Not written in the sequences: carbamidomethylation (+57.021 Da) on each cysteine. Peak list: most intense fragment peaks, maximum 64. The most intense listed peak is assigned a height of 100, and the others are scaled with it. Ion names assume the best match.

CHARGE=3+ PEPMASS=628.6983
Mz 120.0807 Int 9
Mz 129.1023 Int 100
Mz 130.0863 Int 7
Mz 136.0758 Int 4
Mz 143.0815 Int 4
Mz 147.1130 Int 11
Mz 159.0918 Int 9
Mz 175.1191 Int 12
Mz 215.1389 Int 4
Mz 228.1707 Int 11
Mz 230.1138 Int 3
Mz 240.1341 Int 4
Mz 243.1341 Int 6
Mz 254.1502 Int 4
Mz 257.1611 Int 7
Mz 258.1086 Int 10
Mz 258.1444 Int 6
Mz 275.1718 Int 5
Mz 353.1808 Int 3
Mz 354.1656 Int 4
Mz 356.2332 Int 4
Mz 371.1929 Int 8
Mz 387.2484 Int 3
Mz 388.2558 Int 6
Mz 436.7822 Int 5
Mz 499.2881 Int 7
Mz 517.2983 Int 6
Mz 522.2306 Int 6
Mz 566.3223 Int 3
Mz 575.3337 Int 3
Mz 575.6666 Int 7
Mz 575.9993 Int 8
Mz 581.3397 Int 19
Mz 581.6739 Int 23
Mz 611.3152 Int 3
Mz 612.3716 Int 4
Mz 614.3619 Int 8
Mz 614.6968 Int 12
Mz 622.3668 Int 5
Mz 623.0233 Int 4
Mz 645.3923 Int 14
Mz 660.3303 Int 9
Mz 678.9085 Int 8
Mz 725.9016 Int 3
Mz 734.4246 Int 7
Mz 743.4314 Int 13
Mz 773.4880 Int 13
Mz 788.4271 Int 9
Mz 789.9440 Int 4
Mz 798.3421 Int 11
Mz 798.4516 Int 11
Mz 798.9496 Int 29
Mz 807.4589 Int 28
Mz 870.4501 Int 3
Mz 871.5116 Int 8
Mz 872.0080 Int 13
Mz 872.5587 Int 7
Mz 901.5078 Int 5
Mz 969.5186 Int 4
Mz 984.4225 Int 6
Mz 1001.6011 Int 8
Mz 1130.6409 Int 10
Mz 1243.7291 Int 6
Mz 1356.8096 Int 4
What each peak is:
* 147.1130 = y1 +K
* 275.1718 = y2 +Q
* 388.2558 = y3 +L
* 517.2983 = y4 +E
* 645.3923 = y5 +K
* 773.4880 = y6 +K
* 387.2484 = y6^2
* 872.5587 = y7 +V
* 436.7822 = y7^2
* 1001.6011 = y8 +E
* 1130.6409 = y9 +E
* 1243.7291 = y10 +L
* 622.3668 = y10^2
* 1356.8096 = y11 +L
* 678.9085 = y11^2
* 743.4314 = y12^2 +E
* 807.4589 = y13^2 +Q
* 871.5116 = y14^2 +K
* 581.3397 = y14^3
* 143.0815 = b1 +[Carbamyl]-V
* 129.1023 = y1-18
* 130.0863 = y1-17
* 257.1611 = y2-18
* 258.1444 = y2-17
* 499.2881 = y4-18
* 734.4246 = y12-18^2
* 798.4516 = y13-18^2
* 798.9496 = y13-17^2
* 254.1502 = b2-17
* 623.0233 = parent-17^3
* 353.1808 = int. QEL-18
* 371.1929 = int. QEL
* 581.6739 = y14^3 isotope
* 872.0080 = y14^2 isotope
Plausible peptides:
1. [Carbamyl]-VKQELLEEVKKELQK (0.99)
Formula: C83H146N22O27
Calculated monoisotopic mass: 1883.0728 Da
Explained intensity: 69%
Source protein: Vasodilator-stimulated phosphoprotein (VASP, P50552)
Observed mass: 1883.073 Da
Residues the ladder does not order: none

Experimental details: The sample derives from Homo sapiens. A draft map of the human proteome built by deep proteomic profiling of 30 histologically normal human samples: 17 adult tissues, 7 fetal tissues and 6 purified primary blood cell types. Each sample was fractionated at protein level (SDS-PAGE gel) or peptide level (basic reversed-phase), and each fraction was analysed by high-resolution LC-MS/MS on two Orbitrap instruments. Recorded for this sample: clinical group: histologically normal; time: adult; material: natural killer cells; extract: basic reversed-phase peptide fractionation; method: basic reversed-phase fractionation, LTQ Orbitrap Elite; fraction: 01. Proteins were subjected to digestion with trypsin. MS/MS fragmentation: HCD.